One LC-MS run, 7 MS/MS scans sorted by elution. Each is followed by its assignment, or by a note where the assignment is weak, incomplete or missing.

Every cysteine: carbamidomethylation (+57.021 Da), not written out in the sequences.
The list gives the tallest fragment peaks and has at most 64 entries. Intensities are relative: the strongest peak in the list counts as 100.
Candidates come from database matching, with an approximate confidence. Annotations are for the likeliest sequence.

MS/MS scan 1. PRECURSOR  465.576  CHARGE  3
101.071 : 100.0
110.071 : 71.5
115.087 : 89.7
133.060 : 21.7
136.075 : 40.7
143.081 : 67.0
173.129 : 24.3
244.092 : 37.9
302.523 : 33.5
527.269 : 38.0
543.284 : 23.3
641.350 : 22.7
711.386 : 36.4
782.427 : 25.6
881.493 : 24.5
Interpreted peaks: 527.269 -> y4; 711.386 -> y6; 782.427 -> y7; 881.493 -> y8; 143.081 -> b2; 115.087 -> a2; 244.092 -> int. QD; 101.071 -> Q immonium; 110.071 -> H immonium
What it could be:
#1 AAQDQVAALSHQR [probable, 90%]
Molecular formula: C57H95N21O20
Stretches of unproven order: Q3-Q5, A8-L9, S10-R13

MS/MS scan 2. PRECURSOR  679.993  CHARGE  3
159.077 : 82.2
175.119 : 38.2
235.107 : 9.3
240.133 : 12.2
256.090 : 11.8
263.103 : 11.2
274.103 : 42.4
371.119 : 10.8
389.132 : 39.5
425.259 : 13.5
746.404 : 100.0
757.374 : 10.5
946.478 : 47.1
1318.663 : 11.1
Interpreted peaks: 175.119 -> y1; 425.259 -> y3; 746.404 -> y6; 946.478 -> y8; 1318.663 -> y11; 159.077 -> b2; 274.103 -> b3; 389.132 -> b4; 256.090 -> b3-H2O; 371.119 -> b4-H2O; 235.107 -> int. DF-CO; 263.103 -> int. DF
What it could be:
#1 TGDDFALDEKAEPSHHLR [probable, 90%]
Molecular formula: C87H132N26O31
Stretches of unproven order: T1-G2, F5-L7, D8-K10, A11-E12, P13-H15, H16-L17

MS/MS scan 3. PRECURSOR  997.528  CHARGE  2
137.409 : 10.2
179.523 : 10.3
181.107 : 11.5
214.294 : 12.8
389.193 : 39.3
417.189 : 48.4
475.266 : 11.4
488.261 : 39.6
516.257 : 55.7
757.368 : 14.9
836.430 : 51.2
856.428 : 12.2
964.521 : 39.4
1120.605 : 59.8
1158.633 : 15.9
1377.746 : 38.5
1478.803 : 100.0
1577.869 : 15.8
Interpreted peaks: 475.266 -> y5; 836.430 -> y8; 964.521 -> y9; 1120.605 -> y11; 1377.746 -> y14; 1478.803 -> y15; 1577.869 -> y16; 417.189 -> b4; 516.257 -> b5; 1158.633 -> b12; 757.368 -> b8-H2O; 856.428 -> b9-H2O; 389.193 -> a4; 488.261 -> a5
What it could be:
#1 [Gln->pyro-Glu]-QPAHVTGTVGVKPTYGGVSR [probable, 90%]
Molecular formula: C88H140N26O27
Stretches of unproven order: Q1-H4, G7-V9, G10-V11, P13-Y15, G16-R20

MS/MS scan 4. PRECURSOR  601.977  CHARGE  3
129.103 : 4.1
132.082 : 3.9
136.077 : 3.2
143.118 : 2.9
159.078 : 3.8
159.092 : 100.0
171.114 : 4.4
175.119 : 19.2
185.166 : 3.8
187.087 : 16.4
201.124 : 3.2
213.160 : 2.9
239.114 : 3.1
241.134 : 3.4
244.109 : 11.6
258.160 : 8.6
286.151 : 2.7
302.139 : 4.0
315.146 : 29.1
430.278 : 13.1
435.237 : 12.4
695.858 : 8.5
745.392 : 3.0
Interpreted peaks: 175.119 -> y1; 435.237 -> y3; 695.858 -> y12^2; 745.392 -> y13^2; 315.146 -> b3; 143.118 -> int. AV-CO; 171.114 -> int. AV; 201.124 -> int. VT; 244.109 -> int. GW; 286.151 -> int. RE; 136.077 -> Y immonium; 159.092 -> W immonium
What it could be:
#1 AGWVTEAVNGVREPYR [probable, 90%]
Molecular formula: C80H122N24O24
Stretches of unproven order: A1-W3, T5-E13, P14-Y15

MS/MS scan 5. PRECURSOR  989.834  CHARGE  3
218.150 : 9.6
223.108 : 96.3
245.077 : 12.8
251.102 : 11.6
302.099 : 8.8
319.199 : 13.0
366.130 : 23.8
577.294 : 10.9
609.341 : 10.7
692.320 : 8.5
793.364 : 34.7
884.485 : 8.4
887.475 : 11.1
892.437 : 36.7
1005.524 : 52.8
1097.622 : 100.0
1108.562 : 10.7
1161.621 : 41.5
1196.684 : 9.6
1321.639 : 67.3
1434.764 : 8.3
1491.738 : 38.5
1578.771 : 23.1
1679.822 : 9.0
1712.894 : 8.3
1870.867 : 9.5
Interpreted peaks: 218.150 -> y2; 887.475 -> y8; 1097.622 -> y10; 1196.684 -> y11; 1712.894 -> y16; 609.341 -> b6; 884.485 -> b8; 1108.562 -> b10; 1870.867 -> b17
What it could be:
#1 AGRNPIFQSHM[Oxidation]WDGSAVPLAENIEIAK [probable, 90%]
Molecular formula: C131H203N37O40S
Stretches of unproven order: A1-I6, F7-Q8, S9-H10, W12-A16, P18-L19, A20-I25, A26-K27

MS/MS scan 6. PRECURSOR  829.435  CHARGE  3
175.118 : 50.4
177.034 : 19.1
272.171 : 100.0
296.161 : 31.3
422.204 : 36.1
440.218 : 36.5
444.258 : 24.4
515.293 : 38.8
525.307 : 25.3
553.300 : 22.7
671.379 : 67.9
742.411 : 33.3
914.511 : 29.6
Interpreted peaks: 175.118 -> y1; 444.258 -> y4; 515.293 -> y5; 671.379 -> y7; 742.411 -> y8; 914.511 -> y10; 296.161 -> b3; 440.218 -> b5; 553.300 -> b6; 422.204 -> b5-H2O; 525.307 -> a6
What it could be:
#1 [Gln->pyro-Glu]-QALSGIFGSSAAASEVLTAAGVAPTAR [probable, 90%]
Molecular formula: C108H176N30O37
Stretches of unproven order: Q1-L3, S4-G5, F7-L17, T18-A19, G21-V22, P24-A26

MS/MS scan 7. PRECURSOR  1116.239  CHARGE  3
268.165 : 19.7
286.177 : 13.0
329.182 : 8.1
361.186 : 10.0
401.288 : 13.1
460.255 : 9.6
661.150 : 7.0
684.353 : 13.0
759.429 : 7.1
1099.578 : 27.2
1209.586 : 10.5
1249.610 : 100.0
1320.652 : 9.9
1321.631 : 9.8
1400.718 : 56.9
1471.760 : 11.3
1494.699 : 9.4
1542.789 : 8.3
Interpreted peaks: 401.288 -> y3; 759.429 -> y7; 1099.578 -> y10; 1400.718 -> y13; 1471.760 -> y14; 1542.789 -> y15; 286.177 -> b3; 268.165 -> b3-H2O; 329.182 -> int. SLQ
What it could be:
#1 VVSLQGAIDEWADAVHLAAPGFPQDAATDILR [possible, 60%]
#2 anything else [possible, 40%]

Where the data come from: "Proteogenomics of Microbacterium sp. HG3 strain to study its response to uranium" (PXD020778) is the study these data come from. Sample species: Microbacterium sp. The study examines the proteome of Microbacterium sp. HG3 exposed to 10 µM uranyl nitrate compared with unexposed control cultures. Samples were taken 30 min, 4 h and 24 h after exposure, and spectra were searched against a protein database derived from the strain's complete genome. Sample details: strain: HG3. Proteolysis: trypsin. The mass spectrometer used for acquisition was Q Exactive HF.